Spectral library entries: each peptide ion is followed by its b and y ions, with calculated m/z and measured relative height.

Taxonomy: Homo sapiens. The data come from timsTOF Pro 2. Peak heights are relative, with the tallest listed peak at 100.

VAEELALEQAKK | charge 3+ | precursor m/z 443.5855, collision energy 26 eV
394.237	36	y(7)^2+
429.198	37	b(4)
450.779	52	y(8)^2+
474.303	16	y(4)
515.301	66	y(9)^2+
542.282	38	b(5)
603.346	60	y(5)
615.340	52	y(11)^2+
716.430	51	y(6)
787.467	100	y(7)
900.551	75	y(8)
1029.594	62	y(9)

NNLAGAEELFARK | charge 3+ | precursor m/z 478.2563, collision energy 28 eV
229.093	47	b(2)
303.214	77	y(2)
342.177	38	b(3)
374.251	45	y(3)
446.748	67	y(7)^2+
470.236	55	b(5)
482.267	62	y(8)^2+
521.319	72	y(4)
541.273	61	b(6)
546.296	100	y(10)^2+
602.838	88	y(11)^2+
634.404	71	y(5)
670.315	88	b(7)
763.446	61	y(6)
892.489	49	y(7)
963.526	54	y(8)
1020.547	24	y(9)
1091.584	23	y(10)

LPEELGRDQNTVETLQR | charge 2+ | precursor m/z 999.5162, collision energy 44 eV
469.229	100	b(4)
517.309	67	y(4)
745.420	26	y(6)
846.468	61	y(7)
910.463	84	b(8)
1088.569	84	y(9)
1203.596	59	y(10)

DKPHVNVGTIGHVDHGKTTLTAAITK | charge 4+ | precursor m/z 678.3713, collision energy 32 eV
248.160	48	y(2)
341.182	73	b(3)
361.245	55	y(3)
478.241	16	b(4)
503.319	45	y(5)
552.835	75	y(11)^2+
577.309	55	b(5)
604.366	66	y(6)
621.364	56	y(12)^2+
628.331	57	b(12)^2+
678.878	80	y(13)^2+
691.352	34	b(6)
717.451	30	y(7)
728.412	100	y(14)^2+
790.421	57	b(7)
796.941	42	y(15)^2+
818.498	75	y(8)
825.452	64	y(16)^2+
847.442	57	b(8)
881.994	67	y(17)^2+
919.546	27	y(9)
948.490	17	b(9)
961.029	65	y(19)^2+
1010.563	45	y(20)^2+
1047.641	47	y(10)
1054.056	66	b(20)^2+
1067.584	39	y(21)^2+
1104.580	55	b(21)^2+
1104.662	36	y(11)
1118.595	34	b(11)

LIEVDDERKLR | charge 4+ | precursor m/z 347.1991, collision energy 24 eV
227.175	54	b(2)
286.703	50	y(4)^2+
288.203	29	y(2)
351.224	54	y(5)^2+
356.218	40	b(3)
408.738	44	y(6)^2+
416.298	63	y(3)
466.251	100	y(7)^2+
515.786	83	y(8)^2+
572.399	25	y(4)
580.307	35	y(9)^2+
685.340	70	b(6)
931.496	21	y(7)
1030.564	28	y(8)

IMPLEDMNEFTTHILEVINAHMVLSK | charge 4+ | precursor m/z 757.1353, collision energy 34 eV
234.145	58	y(2)
342.185	22	b(3)
347.229	46	y(3)
357.702	63	y(6)^2+
446.297	20	y(4)
450.242	71	y(8)^2+
506.784	96	y(9)^2+
556.318	85	y(10)^2+
577.338	98	y(5)
677.382	75	y(12)^2+
714.397	69	y(6)
733.924	83	y(13)^2+
785.434	100	y(7)
802.453	100	y(14)^2+
830.379	48	b(7)
836.889	85	b(14)^2+
852.977	52	y(15)^2+
899.477	42	y(8)
903.501	48	y(16)^2+
977.035	55	y(17)^2+
1012.561	68	y(9)
1041.556	71	y(18)^2+
1098.578	60	y(19)^2+
1111.629	22	y(10)
1164.098	71	y(20)^2+
1220.533	55	b(10)
1221.611	75	y(21)^2+
1240.672	25	y(11)
1286.133	58	y(22)^2+
1342.675	43	y(23)^2+
1353.756	72	y(12)
1559.687	30	b(13)

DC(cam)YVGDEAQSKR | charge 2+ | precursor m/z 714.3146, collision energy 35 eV
390.246	44	y(3)
518.305	45	y(4)
589.342	53	y(5)
718.384	53	y(6)
833.411	51	y(7)
890.433	100	y(8)
989.501	37	y(9)

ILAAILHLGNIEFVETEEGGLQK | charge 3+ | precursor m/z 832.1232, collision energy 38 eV
227.175	29	b(2)
369.250	30	b(4)
423.284	30	b(8)^2+
431.219	24	y(8)^2+
445.277	4	y(4)
482.334	29	b(5)
502.298	100	y(5)
508.816	21	b(10)^2+
545.275	9	y(10)^2+
565.358	71	b(11)^2+
595.418	15	b(6)
618.809	4	y(11)^2+
629.880	24	b(12)^2+
631.341	24	y(6)
703.414	37	b(13)^2+
732.477	32	b(7)
752.948	31	b(14)^2+
760.384	38	y(7)
825.404	18	y(15)^2+
845.561	27	b(8)
861.431	34	y(8)
867.993	35	b(16)^2+
902.582	22	b(9)
950.476	47	y(17)^2+
990.474	36	y(9)
1007.018	37	y(18)^2+
1016.625	61	b(10)
1054.057	19	b(20)^2+
1063.560	34	y(19)^2+
1089.542	26	y(10)
1099.079	55	y(20)^2+
1129.709	21	b(11)
1134.597	91	y(21)^2+
1191.139	24	y(22)^2+
1236.611	15	y(11)
1258.752	24	b(12)
1365.653	11	y(12)
1405.820	37	b(13)
1504.889	17	b(14)

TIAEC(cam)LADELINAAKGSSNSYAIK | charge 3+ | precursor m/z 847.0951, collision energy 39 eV
215.139	25	b(2)
260.197	27	y(2)
286.176	49	b(3)
415.219	38	b(4)
435.222	23	y(8)^2+
527.780	100	y(10)^2+
563.299	21	y(11)^2+
575.249	5	b(5)
688.333	18	b(6)
712.381	40	y(14)^2+
768.923	37	y(15)^2+
782.404	62	y(7)
833.444	29	y(16)^2+
869.436	29	y(8)
874.398	5	b(8)
890.957	32	y(17)^2+
926.458	14	y(9)
926.476	77	y(18)^2+
983.018	51	y(19)^2+
1003.440	21	b(9)
1054.553	31	y(10)
1063.033	56	y(20)^2+
1125.590	29	y(11)
1127.555	37	y(21)^2+
1163.073	55	y(22)^2+
1196.627	16	y(12)
1310.670	30	y(13)
1423.754	19	y(14)
1485.725	6	b(14)

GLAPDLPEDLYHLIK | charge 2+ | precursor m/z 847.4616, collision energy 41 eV
242.150	39	b(3)
260.197	32	y(2)
339.203	28	b(4)
373.281	33	y(3)
454.230	24	b(5)
510.340	61	y(4)
567.314	51	b(6)
673.403	29	y(5)
786.487	36	y(6)
793.409	14	b(8)
901.514	24	y(7)
908.436	19	b(9)
1021.520	21	b(10)
1030.557	29	y(8)
1127.609	100	y(9)
1240.694	42	y(10)
1321.642	14	b(12)
1355.721	29	y(11)
1434.726	15	b(13)
1452.773	13	y(12)